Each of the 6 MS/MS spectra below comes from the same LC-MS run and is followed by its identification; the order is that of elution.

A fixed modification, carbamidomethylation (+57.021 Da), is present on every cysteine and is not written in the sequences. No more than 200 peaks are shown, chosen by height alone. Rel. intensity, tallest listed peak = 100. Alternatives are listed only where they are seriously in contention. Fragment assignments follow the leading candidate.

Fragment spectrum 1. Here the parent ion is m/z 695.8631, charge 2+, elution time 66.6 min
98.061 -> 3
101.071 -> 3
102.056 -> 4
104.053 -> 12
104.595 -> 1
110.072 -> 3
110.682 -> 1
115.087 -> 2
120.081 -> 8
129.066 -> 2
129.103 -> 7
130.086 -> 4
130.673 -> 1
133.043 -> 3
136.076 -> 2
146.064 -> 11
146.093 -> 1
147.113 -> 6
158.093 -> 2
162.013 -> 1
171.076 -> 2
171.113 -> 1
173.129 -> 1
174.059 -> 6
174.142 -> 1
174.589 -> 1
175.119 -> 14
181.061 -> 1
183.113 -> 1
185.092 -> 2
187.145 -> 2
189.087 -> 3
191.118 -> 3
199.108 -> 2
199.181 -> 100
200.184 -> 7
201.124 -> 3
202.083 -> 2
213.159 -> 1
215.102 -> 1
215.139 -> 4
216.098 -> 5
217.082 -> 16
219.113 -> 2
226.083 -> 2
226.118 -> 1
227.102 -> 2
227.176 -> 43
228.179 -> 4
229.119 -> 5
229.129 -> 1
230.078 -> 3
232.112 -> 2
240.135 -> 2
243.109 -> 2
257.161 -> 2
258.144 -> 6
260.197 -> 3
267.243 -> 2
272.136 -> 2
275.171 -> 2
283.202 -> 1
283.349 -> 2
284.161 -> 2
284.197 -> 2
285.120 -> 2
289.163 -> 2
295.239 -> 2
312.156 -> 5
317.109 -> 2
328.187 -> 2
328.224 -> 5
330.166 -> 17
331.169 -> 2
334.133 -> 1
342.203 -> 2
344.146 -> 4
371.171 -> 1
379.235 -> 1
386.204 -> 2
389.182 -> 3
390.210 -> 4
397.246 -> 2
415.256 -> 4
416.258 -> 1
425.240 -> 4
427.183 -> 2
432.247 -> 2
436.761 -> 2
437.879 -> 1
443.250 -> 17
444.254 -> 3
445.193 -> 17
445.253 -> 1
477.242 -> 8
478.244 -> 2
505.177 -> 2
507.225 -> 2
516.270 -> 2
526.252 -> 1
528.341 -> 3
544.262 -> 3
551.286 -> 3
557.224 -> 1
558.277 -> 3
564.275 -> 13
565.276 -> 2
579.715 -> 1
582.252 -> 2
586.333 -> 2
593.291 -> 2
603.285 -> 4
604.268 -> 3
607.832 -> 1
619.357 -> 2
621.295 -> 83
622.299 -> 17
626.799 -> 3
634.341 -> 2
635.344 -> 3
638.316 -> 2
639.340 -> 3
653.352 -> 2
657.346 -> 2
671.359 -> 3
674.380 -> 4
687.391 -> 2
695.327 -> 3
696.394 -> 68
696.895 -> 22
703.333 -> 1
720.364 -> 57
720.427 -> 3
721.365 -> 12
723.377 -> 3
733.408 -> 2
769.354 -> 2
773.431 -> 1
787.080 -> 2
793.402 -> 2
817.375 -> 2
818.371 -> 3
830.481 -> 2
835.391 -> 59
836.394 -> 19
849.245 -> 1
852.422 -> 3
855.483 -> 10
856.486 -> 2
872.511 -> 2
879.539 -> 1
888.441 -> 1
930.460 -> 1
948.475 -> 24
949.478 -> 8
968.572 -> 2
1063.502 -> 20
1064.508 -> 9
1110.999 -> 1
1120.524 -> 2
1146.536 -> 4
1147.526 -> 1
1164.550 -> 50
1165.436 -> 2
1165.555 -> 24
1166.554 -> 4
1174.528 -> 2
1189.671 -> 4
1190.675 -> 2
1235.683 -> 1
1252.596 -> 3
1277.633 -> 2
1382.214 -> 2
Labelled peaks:
199.18: a2
621.30: y6
835.39: y8
720.36: y7
1164.55: y11
227.18: b2
1165.56: y11 iso1
948.48: y9
1063.50: y10
836.39: y8 iso1
445.19: int. TDLD
330.17: int. ITD
622.30: y6 iso1
443.25: b4
217.08: int. TD
175.12: y1
564.28: y5
721.37: y7 iso1
1064.51: y10 iso1
949.48: y9 iso1
477.24: y4
200.18: a2 iso1
216.10: int. TN
328.22: b3
229.12: int. DL
312.16: int. ITD-H2O
228.18: b2 iso1
425.24: b4-H2O
1146.54: y11-H2O
415.26: a4
603.29: y6-H2O
215.14: int. IT
390.21: y3
344.15: int. DLD
1166.55: y11 iso2
604.27: y6-NH3
444.25: b4 iso1
201.12: int. DL-CO
671.36: b6
818.37: y8-NH3
189.09: int. ST
171.08: int. ST-H2O
328.19: int. LDV
1277.63: y12
817.38: y8-H2O
158.09: y1-NH3
289.16: y2
653.35: b6-H2O
187.15: int. IT-CO
331.17: int. ITD iso1
272.14: y2-NH3
478.24: y4 iso1
565.28: y5 iso1
1147.53: y11-NH3
703.33: y7-NH3
416.26: a4 iso1
215.10: int. DV
930.46: y9-H2O
Best match: LITDLDVGSSTNR
ID confidence: 99%
Chemical formula: C57H99N17O23 | Theoretical neutral mass: 1389.7100 Da | Precursor mass error: +1.2 ppm

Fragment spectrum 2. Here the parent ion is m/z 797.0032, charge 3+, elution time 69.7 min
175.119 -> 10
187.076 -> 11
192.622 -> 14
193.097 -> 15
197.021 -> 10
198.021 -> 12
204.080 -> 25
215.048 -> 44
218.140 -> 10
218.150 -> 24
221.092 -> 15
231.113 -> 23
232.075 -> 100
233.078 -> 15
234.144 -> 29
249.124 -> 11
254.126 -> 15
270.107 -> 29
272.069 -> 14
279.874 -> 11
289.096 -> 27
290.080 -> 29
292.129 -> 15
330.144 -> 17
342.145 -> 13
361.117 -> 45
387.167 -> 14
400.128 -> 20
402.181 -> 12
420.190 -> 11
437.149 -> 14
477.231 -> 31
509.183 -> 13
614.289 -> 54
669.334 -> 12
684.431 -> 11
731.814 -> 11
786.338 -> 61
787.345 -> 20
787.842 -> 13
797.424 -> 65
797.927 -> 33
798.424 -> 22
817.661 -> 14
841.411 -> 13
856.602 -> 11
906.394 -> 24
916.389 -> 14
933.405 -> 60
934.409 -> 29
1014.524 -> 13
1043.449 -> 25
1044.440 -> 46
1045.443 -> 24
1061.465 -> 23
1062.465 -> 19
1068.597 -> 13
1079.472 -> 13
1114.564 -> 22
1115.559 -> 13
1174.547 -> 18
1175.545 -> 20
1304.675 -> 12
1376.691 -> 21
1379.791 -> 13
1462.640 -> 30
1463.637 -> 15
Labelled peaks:
232.08: b2
786.34: y7
933.41: y8
614.29: y5
1044.44: y9-NH3
361.12: b3
477.23: y4
1462.64: y12
234.14: y2
934.41: y8 iso1
290.08: int. CE
289.10: int. QC
204.08: a2
1043.45: y9-H2O
1045.44: y9-NH3 iso1
1061.47: y9
787.35: y7 iso1
1175.55: y10 iso1
1062.47: y9 iso1
1174.55: y10
193.10: int. GY-CO
292.13: int. YQ
233.08: b2 iso1
1463.64: y12 iso1
221.09: int. GY
272.07: int. CE-H2O
437.15: int. CEF
509.18: int. GYQC
1079.47: y18^2
402.18: int. CQI
420.19: int. AGYQ
Best match: ACEFAGYQCQIQFGDHNESK
ID confidence: 99%
Chemical formula: C101H145N29O35S2 | Theoretical neutral mass: 2387.9899 Da | Precursor mass error: -0.9 ppm

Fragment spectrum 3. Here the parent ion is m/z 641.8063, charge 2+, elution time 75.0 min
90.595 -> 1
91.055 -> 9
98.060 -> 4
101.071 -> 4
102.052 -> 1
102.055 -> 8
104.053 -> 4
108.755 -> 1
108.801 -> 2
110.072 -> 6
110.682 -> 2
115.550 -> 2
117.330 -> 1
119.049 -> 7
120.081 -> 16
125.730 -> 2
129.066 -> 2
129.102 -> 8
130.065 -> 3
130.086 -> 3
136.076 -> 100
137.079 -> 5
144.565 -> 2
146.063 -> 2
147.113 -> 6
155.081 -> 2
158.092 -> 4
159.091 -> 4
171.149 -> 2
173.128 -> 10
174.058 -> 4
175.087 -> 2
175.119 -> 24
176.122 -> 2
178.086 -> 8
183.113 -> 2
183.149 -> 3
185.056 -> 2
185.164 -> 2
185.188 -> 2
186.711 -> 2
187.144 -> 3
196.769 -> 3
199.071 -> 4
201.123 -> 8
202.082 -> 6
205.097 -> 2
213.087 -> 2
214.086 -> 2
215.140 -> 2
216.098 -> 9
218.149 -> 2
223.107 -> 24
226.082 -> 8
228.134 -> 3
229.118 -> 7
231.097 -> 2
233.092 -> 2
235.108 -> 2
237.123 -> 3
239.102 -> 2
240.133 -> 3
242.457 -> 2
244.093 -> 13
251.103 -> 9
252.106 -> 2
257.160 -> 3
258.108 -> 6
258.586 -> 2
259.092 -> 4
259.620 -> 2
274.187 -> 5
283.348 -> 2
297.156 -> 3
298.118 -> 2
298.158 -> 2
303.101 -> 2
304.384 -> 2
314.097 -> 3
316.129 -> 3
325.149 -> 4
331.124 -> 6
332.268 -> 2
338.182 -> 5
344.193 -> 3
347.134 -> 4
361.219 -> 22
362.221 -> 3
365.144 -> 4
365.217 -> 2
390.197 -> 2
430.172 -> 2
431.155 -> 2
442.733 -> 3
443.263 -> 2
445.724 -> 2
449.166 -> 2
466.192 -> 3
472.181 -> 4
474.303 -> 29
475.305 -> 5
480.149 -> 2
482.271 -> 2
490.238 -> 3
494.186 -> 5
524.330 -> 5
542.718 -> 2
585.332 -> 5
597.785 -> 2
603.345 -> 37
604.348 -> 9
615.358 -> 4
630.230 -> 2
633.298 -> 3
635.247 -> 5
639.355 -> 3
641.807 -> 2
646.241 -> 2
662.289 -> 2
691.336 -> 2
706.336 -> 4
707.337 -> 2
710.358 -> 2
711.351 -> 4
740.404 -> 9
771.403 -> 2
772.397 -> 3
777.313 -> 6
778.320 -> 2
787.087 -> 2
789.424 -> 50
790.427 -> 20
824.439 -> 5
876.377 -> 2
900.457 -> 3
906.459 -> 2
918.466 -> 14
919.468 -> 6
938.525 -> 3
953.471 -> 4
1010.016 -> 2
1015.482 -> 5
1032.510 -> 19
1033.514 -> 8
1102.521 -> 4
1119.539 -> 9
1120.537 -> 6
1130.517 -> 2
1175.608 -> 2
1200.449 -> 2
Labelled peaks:
136.08: imm(Y)
789.42: y6
603.35: y5
474.30: y4
223.11: a2
175.12: y1
361.22: y3
790.43: y6 iso1
1032.51: y8
918.47: y7
244.09: int. NE
173.13: int. IS-CO
1119.54: y9
604.35: y5 iso1
216.10: int. NE-CO
251.10: b2
102.06: imm(E)
226.08: int. NE-H2O
201.12: int. IS
1033.51: y8 iso1
1120.54: y9 iso1
202.08: int. SN
919.47: y7 iso1
331.12: int. SNE
1015.48: y8-NH3
137.08: imm(Y) iso1
475.31: y4 iso1
274.19: y2
494.19: b4
585.33: y5-H2O
158.09: y1-NH3
365.14: b3
1102.52: y9-NH3
347.13: b3-H2O
159.09: imm(W)
466.19: a4
633.30: parent-NH3^2
362.22: y3 iso1
344.19: y3-NH3
316.13: int. EW
900.46: y7-H2O
772.40: y6-NH3
257.16: y2-NH3
430.17: int. NEW
183.11: int. IS-H2O
176.12: y1 iso1
641.81: parent^2
298.12: int. EW-H2O
252.11: b2 iso1
233.09: b2-H2O
Best match: YSNEWEISVR
ID confidence: 99%
Chemical formula: C57H83N15O19 | Theoretical neutral mass: 1281.5990 Da | Precursor mass error: -0.7 ppm

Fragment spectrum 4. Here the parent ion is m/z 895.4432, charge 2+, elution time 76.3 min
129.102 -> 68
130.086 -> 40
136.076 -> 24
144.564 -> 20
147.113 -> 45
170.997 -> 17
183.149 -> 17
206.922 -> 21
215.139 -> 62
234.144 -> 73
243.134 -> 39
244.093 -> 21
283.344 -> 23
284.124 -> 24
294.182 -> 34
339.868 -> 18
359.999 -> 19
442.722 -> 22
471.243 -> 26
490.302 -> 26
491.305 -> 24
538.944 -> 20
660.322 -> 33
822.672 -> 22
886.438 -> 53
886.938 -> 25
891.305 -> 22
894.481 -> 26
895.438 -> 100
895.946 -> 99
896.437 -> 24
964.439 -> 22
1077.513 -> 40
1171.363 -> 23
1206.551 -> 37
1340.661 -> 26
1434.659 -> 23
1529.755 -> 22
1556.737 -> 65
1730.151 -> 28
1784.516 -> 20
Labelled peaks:
895.44: parent^2
895.95: parent^2 iso1
234.14: y2
129.10: y1-H2O
1556.74: b14
215.14: a2
886.44: parent-H2O^2
147.11: y1
1077.51: y10
130.09: y1-NH3
243.13: b2
1206.55: y11
660.32: y12^2
471.24: b4
1340.66: b12
886.94: parent-H2O^2 iso1
1434.66: y13
1529.76: y14-H2O
964.44: y9
244.09: int. GGE
Best match: ELLDLELRDGGESESK
ID confidence: 99%
Chemical formula: C74H124N20O31 | Theoretical neutral mass: 1788.8741 Da | Precursor mass error: -1.3 ppm | Organism: Dicentrarchus labrax

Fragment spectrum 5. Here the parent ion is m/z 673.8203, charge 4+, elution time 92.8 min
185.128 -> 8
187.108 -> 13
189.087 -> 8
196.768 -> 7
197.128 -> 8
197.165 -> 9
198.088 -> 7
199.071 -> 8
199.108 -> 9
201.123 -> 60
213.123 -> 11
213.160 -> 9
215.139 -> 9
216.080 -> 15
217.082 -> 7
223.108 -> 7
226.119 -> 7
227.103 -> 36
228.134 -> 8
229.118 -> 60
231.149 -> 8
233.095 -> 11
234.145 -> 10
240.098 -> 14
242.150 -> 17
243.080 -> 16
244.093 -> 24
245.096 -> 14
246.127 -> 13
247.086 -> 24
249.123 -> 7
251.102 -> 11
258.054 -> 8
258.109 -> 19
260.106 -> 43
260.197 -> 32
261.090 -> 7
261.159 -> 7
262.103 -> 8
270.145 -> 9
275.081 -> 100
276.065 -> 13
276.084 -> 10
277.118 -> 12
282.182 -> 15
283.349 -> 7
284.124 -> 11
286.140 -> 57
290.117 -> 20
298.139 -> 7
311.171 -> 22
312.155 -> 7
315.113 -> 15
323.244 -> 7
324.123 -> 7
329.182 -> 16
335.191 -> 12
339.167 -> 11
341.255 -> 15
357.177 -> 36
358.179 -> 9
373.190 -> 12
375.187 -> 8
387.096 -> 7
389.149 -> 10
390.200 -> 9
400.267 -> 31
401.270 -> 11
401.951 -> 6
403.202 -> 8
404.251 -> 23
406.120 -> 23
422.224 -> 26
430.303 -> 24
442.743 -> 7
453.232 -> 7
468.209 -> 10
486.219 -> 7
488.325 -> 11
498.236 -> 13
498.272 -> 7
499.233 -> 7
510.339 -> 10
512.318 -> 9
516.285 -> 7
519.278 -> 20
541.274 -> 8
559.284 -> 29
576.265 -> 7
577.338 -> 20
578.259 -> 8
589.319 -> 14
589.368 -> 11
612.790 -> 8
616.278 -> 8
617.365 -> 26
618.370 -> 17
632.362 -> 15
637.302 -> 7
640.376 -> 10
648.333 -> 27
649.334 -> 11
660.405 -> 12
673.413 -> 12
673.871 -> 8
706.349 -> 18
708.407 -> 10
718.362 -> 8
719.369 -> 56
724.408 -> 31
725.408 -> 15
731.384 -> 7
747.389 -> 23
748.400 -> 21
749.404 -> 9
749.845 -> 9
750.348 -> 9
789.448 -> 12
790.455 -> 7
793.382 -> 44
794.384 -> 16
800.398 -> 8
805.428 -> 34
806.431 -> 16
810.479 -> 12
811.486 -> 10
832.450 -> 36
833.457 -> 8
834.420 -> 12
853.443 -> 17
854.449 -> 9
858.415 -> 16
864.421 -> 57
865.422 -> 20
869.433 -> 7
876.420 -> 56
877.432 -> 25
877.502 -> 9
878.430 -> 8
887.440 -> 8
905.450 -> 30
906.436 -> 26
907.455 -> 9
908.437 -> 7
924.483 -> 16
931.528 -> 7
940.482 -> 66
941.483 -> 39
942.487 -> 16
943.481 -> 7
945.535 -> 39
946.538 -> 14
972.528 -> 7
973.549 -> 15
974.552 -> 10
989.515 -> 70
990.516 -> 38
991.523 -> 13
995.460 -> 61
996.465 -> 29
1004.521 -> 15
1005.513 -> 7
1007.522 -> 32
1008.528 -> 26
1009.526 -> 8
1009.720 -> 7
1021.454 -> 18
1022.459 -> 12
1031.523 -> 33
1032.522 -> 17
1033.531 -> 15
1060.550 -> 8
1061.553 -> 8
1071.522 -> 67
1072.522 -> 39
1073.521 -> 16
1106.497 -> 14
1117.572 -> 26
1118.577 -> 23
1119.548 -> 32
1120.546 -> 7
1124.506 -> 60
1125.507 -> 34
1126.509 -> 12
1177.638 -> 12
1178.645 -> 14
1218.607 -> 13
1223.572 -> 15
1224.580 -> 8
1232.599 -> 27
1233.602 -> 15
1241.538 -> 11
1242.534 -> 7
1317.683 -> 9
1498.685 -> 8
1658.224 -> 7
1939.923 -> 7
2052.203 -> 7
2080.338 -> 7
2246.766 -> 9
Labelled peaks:
995.46: y9
1124.51: y10
864.42: y8
793.38: y7
805.43: b7
1125.51: y10 iso1
1031.52: b9
996.47: y9 iso1
559.28: y5
617.37: b5
422.22: y4
290.12: int. MAS
865.42: y8 iso1
706.35: y6
618.37: b5 iso1
1032.52: b9 iso1
794.38: y7 iso1
806.43: b7 iso1
1223.57: y11
1033.53: b9 iso2
341.26: b3
1106.50: y10-H2O
498.24: y9^2
335.19: y3
1126.51: y10 iso2
488.33: b4
284.12: int. GPE
589.37: a5
234.15: y2
749.85: y14^2
390.20: int. LFE
750.35: y14^2 iso1
375.19: int. SSTV
1498.69: y14
541.27: y5-H2O
1224.58: y11 iso1
731.38: b6-NH3
323.24: b3-H2O
442.74: b8-H2O^2
Best match: KVLFEMGPEYSSTVEMASFHSTSK
ID confidence: 99%
Chemical formula: C119H182N28O39S2 | Theoretical neutral mass: 2691.2560 Da | Precursor mass error: -1.5 ppm
Likely co-fragmented peptide: NCM[Oxidation]SEFMGLIK (2+, m/z 673.30): y2 260.20, b2 275.08, y4 430.30, y6 708.41, y8 924.48, y9 1071.52

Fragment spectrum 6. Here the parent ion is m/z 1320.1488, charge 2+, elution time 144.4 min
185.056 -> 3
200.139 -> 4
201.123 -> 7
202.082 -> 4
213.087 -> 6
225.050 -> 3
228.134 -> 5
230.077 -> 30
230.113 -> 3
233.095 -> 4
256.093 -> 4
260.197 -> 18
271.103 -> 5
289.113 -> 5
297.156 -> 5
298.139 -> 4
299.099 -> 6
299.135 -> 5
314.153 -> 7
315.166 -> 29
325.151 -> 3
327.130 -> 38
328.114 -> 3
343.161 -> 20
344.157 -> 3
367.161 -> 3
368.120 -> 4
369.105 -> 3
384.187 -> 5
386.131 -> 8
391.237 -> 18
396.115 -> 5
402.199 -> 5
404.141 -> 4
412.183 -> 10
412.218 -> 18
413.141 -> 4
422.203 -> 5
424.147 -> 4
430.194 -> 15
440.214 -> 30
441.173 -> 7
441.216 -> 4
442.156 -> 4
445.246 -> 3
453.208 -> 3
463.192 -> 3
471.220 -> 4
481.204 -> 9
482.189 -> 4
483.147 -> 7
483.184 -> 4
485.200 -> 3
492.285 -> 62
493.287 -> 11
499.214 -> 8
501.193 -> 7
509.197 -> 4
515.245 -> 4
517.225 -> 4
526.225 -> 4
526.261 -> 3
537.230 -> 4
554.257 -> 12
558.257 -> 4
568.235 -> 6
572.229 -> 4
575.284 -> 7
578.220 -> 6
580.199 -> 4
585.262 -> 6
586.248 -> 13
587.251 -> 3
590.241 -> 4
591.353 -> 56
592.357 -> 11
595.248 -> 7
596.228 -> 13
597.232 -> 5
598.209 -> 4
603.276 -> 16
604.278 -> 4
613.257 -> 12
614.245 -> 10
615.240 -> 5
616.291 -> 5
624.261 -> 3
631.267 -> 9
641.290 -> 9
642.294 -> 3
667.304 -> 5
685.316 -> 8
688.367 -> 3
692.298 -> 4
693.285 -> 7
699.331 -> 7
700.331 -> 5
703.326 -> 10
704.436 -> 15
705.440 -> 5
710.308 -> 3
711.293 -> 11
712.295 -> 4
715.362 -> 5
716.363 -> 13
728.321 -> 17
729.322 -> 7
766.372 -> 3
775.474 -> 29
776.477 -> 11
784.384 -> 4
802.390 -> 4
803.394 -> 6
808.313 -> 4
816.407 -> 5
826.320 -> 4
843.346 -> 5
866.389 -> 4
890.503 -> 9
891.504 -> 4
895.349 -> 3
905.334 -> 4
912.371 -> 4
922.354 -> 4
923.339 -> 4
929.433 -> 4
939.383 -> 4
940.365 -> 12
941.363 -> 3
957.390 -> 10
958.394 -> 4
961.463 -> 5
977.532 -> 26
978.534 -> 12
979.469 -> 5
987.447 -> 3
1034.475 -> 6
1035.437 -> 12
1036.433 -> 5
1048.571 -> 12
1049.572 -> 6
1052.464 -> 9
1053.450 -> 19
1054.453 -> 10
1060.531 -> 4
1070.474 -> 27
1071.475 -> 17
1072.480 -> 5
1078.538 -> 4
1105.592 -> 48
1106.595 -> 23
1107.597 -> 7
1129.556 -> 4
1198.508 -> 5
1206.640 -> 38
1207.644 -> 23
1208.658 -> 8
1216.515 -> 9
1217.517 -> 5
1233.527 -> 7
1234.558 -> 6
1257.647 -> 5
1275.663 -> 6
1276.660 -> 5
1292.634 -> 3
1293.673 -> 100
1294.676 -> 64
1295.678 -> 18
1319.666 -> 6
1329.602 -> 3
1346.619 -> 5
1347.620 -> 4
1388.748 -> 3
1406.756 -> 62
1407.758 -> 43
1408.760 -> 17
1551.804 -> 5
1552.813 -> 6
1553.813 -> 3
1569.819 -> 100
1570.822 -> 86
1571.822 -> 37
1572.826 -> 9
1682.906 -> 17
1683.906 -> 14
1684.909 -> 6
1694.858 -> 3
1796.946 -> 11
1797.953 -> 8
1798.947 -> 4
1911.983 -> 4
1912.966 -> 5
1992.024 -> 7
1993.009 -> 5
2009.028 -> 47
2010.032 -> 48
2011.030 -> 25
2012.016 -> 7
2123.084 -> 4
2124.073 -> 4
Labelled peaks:
1293.67: y13
1569.82: y15
1570.82: y15 iso1
1294.68: y13 iso1
1406.76: y14
492.29: y4
591.35: y5
2010.03: y19 iso1
1105.59: y11
2009.03: y19
1407.76: y14 iso1
1206.64: y12
327.13: int. NPD
1571.82: y15 iso2
230.08: b3
440.21: int. PDNI
775.47: y7
315.17: a4
1070.47: b11
977.53: y9
2011.03: y19 iso2
1106.60: y11 iso1
1207.64: y12 iso1
343.16: b4
1053.45: b11-NH3
260.20: y2
1295.68: y13 iso2
391.24: y3
1071.48: b11 iso1
728.32: b8
1408.76: y14 iso2
1682.91: y16
603.28: a7
430.19: b5
704.44: y6
1683.91: y16 iso1
716.36: int. PDNIYL
978.53: y9 iso1
940.37: b10-NH3
1048.57: y10
613.26: b7-H2O
493.29: y4 iso1
776.48: y7 iso1
1796.95: y17
711.29: b8-NH3
592.36: y5 iso1
1054.45: b11-NH3 iso1
957.39: b10
412.18: b5-H2O
614.25: b7-NH3
631.27: b7
890.50: y8
1216.52: b12-NH3
1572.83: y15 iso3
1052.46: b11-H2O
499.21: b6-H2O
1797.95: y17 iso1
1233.53: b12
729.32: b8 iso1
1107.60: y11 iso2
201.12: int. IS
441.17: int. NPDN
213.09: int. PD
1552.81: y15-H2O iso1
1275.66: y13-H2O
1049.57: y10 iso1
1684.91: y16 iso2
289.11: int. SSN
402.20: a5
705.44: y6 iso1
1551.80: y15-H2O
1217.52: b12-NH3 iso1
1346.62: b13
299.14: int. SNP
1276.66: y13-H2O iso1
228.13: int. NI
1072.48: b11 iso2
843.35: b9
271.10: int. SSN-H2O
233.10: int. TM
441.22: int. PDNI iso1
2123.08: y20
826.32: b9-NH3
604.28: a7 iso1
712.30: b8-NH3 iso1
1798.95: y17 iso2
200.14: int. NI-CO
939.38: b10-H2O
2124.07: y20 iso1
958.39: b10 iso1
202.08: a3
891.50: y8 iso1
517.23: b6
1347.62: b13 iso1
1911.98: y18
1553.81: y15-H2O iso2
1329.60: b13-NH3
941.36: b10-NH3 iso1
710.31: b8-H2O
230.11: int. TGA
1388.75: y14-H2O
325.15: b4-H2O
445.25: int. IVTM
Best match: DGGISSNPDNIYLSTGASDAIVTMLK
ID confidence: 99%
Chemical formula: C112H183N29O42S | Theoretical neutral mass: 2638.2796 Da | Precursor mass error: +1.3 ppm

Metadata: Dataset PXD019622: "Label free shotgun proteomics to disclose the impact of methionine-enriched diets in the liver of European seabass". This sample is of Dicentrarchus labrax origin. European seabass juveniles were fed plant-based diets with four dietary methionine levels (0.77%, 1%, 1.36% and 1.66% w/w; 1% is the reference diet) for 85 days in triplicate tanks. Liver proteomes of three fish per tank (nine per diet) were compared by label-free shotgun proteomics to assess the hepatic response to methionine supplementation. Sample conditions: material: liver; time: 85 days of feeding. Digest: trypsin. Acquired on Q Exactive.